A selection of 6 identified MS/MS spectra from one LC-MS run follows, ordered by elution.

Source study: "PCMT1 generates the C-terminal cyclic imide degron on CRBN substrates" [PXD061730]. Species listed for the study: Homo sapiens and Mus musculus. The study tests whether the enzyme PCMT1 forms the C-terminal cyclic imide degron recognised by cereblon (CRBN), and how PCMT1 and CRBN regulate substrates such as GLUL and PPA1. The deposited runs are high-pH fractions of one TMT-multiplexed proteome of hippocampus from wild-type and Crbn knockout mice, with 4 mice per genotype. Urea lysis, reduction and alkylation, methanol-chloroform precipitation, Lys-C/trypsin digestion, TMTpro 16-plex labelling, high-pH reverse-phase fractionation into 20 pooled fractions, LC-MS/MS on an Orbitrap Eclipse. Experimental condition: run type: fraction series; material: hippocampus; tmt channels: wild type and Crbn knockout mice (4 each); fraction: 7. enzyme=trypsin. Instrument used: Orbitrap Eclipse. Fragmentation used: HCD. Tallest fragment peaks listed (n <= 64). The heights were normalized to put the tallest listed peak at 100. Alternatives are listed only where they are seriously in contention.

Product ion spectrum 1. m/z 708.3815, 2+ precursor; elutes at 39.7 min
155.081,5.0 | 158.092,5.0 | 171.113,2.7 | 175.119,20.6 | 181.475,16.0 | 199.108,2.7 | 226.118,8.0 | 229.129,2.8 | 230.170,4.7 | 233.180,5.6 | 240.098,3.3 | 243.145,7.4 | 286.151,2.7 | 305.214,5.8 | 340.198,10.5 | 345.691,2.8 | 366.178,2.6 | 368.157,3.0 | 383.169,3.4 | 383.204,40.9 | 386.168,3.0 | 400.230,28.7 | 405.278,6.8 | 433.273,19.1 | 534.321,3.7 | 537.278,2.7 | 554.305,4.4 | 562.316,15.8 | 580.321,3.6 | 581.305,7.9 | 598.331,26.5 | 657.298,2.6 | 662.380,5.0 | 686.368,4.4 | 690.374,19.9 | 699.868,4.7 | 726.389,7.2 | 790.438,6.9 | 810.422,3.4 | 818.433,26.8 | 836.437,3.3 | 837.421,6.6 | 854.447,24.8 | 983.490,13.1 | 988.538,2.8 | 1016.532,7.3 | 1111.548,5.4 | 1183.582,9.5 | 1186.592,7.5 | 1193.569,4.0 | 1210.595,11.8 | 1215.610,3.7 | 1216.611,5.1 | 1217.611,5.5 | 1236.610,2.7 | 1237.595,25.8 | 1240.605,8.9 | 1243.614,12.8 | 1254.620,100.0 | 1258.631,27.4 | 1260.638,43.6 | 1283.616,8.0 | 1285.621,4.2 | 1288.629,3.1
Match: (+304.21)-QEQQPTPGAR
ID confidence: 99%
Competing matches: none
Assignments:
m/z 155.081: internal-PG
m/z 158.092: y1-NH3+
m/z 171.113: internal-PT-CO
m/z 175.119: y1+
m/z 199.108: internal-PT
m/z 226.118: internal-QP
m/z 229.129: y2-NH3+
m/z 286.151: y3-NH3+
m/z 305.214: whole tag
m/z 368.157: internal-EQQ-H2O
m/z 383.204: y4-NH3+
m/z 386.168: internal-EQQ
m/z 400.230: y4+
m/z 405.278: a1+
m/z 433.273: b1+
m/z 534.321: a2+
m/z 562.316: b2+
m/z 580.321: y6-H2O+
m/z 581.305: y6-NH3+
m/z 598.331: y6+
m/z 662.380: a3+
m/z 690.374: b3+
m/z 699.868: parent-NH3++
m/z 726.389: y7+
m/z 790.438: a4+
m/z 818.433: b4+
m/z 836.437: y8-H2O+
m/z 837.421: y8-NH3+
m/z 854.447: y8+
m/z 983.490: y9+
m/z 988.538: a6+
m/z 1016.532: b6+

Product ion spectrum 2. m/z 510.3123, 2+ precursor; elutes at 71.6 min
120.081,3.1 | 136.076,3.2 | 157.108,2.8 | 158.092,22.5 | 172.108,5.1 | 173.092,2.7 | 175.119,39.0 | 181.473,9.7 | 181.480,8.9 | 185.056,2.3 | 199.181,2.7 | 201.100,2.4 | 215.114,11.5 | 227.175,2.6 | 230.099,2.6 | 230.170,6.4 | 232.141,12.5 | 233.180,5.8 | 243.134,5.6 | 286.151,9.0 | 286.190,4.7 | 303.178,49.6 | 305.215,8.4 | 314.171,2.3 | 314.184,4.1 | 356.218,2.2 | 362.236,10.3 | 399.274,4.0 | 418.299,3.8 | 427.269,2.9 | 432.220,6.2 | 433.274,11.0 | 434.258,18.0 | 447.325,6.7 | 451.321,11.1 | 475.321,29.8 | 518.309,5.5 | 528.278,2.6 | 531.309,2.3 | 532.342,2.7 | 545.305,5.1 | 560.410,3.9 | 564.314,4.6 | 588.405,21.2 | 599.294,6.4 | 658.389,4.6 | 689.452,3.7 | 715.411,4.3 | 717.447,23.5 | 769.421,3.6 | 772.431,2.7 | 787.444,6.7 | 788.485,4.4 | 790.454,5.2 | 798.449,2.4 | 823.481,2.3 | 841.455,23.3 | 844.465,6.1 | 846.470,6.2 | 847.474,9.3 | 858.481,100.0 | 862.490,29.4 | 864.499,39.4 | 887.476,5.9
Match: (+304.21)-GLLEAGR
ID confidence: 99%
Competing matches: none
Assignments:
m/z 157.108: y1-H2O+
m/z 158.092: y1-NH3+
m/z 175.119: y1+
m/z 215.114: y2-NH3+
m/z 232.141: y2+
m/z 286.151: y3-NH3+
m/z 303.178: y3+
m/z 305.215: whole tag
m/z 314.171: internal-LEA
m/z 356.218: internal-LLE
m/z 362.236: b1+
m/z 432.220: y4+
m/z 447.325: a2+
m/z 475.321: b2+
m/z 528.278: y5-NH3+
m/z 545.305: y5+
m/z 560.410: a3+
m/z 588.405: b3+
m/z 658.389: y6+
m/z 689.452: a4+
m/z 717.447: b4+
m/z 788.485: b5+

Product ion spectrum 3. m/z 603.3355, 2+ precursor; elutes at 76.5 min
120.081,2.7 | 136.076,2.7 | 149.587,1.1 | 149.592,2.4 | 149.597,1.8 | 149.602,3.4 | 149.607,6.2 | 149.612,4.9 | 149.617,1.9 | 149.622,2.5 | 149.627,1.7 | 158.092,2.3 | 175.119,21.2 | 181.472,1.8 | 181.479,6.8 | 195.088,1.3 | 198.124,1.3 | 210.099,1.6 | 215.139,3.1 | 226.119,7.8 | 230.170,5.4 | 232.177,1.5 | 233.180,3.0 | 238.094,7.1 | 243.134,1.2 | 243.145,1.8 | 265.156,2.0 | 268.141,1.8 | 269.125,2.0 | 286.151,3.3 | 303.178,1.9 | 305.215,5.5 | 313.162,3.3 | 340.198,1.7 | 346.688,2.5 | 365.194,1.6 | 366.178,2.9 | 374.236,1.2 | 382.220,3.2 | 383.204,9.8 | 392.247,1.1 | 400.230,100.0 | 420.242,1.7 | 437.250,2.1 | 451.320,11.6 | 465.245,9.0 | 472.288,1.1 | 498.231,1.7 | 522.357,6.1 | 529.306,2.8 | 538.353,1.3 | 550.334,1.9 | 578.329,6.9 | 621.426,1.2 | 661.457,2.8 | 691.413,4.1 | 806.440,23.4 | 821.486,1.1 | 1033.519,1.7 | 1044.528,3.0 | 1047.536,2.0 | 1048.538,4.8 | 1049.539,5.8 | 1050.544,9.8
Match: (+304.21)-C(+57.02)LLDPQR
ID confidence: 99%
Competing matches: none
Assignments:
m/z 158.092: y1-NH3+
m/z 175.119: y1+
m/z 198.124: internal-PQ-CO
m/z 226.119: internal-PQ
m/z 286.151: y2-NH3+
m/z 303.178: y2+
m/z 305.215: whole tag
m/z 382.220: y3-H2O+
m/z 383.204: y3-NH3+
m/z 400.230: y3+
m/z 437.250: a1+
m/z 465.245: b1+
m/z 498.231: y4-NH3+
m/z 550.334: a2+
m/z 578.329: b2+
m/z 691.413: b3+
m/z 806.440: b4+

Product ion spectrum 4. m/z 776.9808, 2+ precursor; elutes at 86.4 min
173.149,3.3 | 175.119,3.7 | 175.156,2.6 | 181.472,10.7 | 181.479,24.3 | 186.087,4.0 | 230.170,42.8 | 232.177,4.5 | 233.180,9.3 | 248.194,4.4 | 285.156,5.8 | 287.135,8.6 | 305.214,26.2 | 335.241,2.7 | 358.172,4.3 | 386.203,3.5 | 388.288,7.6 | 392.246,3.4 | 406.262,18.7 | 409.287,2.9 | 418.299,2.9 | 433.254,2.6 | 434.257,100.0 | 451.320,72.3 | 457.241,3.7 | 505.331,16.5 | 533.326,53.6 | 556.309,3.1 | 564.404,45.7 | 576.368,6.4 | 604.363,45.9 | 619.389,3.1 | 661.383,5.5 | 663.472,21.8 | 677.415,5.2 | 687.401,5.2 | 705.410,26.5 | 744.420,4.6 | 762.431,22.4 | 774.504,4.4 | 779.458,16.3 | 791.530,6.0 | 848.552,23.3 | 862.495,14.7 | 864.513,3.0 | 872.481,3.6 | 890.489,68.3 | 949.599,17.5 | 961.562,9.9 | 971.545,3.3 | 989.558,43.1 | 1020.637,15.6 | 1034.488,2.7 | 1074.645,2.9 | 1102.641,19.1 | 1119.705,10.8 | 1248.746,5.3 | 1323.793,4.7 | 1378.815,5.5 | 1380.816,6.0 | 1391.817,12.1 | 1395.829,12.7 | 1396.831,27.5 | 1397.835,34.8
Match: (+304.21)-EVATGQVLK(+304.21)
ID confidence: 99%
Competing matches: none
Assignments:
m/z 186.087: internal-GQ
m/z 285.156: internal-GQV
m/z 287.135: internal-TGQ
m/z 305.214: whole tag
m/z 358.172: internal-ATGQ
m/z 386.203: internal-TGQV
m/z 406.262: a1+
m/z 434.257: b1+
m/z 451.320: y1+
m/z 505.331: a2+
m/z 533.326: b2+
m/z 564.404: y2+
m/z 576.368: a3+
m/z 604.363: b3+
m/z 663.472: y3+
m/z 677.415: a4+
m/z 687.401: b4-H2O+
m/z 705.410: b4+
m/z 744.420: b5-H2O+
m/z 762.431: b5+
m/z 774.504: y4-NH3+
m/z 791.530: y4+
m/z 848.552: y5+
m/z 862.495: a6+
m/z 872.481: b6-H2O+
m/z 890.489: b6+
m/z 949.599: y6+
m/z 961.562: a7+
m/z 971.545: b7-H2O+
m/z 989.558: b7+
m/z 1020.637: y7+
m/z 1074.645: a8+
m/z 1102.641: b8+
m/z 1119.705: y8+

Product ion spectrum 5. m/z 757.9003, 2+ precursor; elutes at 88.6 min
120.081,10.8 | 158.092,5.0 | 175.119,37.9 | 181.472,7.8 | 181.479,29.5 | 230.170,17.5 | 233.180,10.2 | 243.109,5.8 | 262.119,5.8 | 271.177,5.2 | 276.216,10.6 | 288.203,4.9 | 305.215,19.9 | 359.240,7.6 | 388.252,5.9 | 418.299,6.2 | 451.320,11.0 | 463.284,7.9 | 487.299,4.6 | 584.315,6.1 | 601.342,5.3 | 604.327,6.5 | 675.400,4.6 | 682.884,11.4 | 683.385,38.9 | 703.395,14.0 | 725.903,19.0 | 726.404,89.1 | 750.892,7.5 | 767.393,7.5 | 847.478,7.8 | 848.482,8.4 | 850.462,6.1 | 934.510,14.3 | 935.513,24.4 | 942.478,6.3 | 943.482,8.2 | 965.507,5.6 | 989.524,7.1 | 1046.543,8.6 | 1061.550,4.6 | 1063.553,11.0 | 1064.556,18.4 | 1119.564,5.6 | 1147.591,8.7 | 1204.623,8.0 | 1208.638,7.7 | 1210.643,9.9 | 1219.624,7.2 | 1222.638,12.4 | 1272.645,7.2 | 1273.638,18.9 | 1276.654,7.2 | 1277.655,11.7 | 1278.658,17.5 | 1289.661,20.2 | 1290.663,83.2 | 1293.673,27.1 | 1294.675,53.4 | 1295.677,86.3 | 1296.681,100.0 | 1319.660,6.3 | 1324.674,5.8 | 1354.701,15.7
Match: (+304.21)-M(+15.99)ESVFNQAIR
ID confidence: 90%
Competing matches: none
Assignments:
m/z 120.081: immonium F
m/z 158.092: y1-NH3+
m/z 175.119: y1+
m/z 271.177: y2-NH3+
m/z 288.203: y2+
m/z 305.215: whole tag
m/z 359.240: y3+
m/z 487.299: y4+
m/z 584.315: y5-NH3+
m/z 601.342: y5+
m/z 604.327: b3-CH4SO+
m/z 703.395: b4-CH4SO+
m/z 725.903: parent-CH4SO++
m/z 767.393: b4+
m/z 847.478: y7+
m/z 848.482: y7+ iso1
m/z 850.462: b5-CH4SO+
m/z 934.510: y8+
m/z 1063.553: y9+

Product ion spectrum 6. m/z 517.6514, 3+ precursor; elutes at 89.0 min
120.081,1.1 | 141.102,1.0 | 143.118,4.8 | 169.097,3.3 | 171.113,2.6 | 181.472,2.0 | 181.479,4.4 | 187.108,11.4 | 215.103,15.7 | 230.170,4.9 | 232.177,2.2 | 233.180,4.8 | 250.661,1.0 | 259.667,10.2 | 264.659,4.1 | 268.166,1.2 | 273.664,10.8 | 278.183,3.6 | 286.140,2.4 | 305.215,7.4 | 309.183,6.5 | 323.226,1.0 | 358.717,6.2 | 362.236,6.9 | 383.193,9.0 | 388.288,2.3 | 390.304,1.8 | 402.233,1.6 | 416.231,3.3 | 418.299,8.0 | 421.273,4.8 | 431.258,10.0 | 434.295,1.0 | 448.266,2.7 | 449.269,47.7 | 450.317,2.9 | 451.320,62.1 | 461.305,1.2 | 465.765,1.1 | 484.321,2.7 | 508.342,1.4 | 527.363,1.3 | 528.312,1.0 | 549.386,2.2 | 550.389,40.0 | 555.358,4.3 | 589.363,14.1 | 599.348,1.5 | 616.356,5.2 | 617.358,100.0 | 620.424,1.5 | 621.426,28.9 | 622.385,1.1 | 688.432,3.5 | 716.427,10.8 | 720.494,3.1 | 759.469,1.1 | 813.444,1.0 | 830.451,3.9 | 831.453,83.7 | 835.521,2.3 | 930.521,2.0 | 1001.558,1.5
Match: (+304.21)-GSPAVDVAVK(+304.21)
ID confidence: 99%
Competing matches: none
Assignments:
m/z 141.102: internal-PA-CO
m/z 143.118: internal-AV-CO
m/z 169.097: internal-PA
m/z 171.113: internal-AV
m/z 187.108: internal-VD-CO
m/z 215.103: internal-VD
m/z 268.166: internal-PAV
m/z 286.140: internal-AVD
m/z 305.215: whole tag
m/z 362.236: b1+
m/z 383.193: internal-PAVD
m/z 421.273: a2+
m/z 431.258: b2-H2O+
m/z 434.295: y1-NH3+
m/z 449.269: b2+
m/z 451.320: y1+
m/z 528.312: b3-H2O+
m/z 550.389: y2+
m/z 589.363: a4+
m/z 599.348: b4-H2O+
m/z 617.358: b4+
m/z 621.426: y3+
m/z 688.432: a5+
m/z 716.427: b5+
m/z 720.494: y4+
m/z 813.444: b6-H2O+
m/z 831.453: b6+
m/z 835.521: y5+
m/z 930.521: b7+
m/z 1001.558: b8+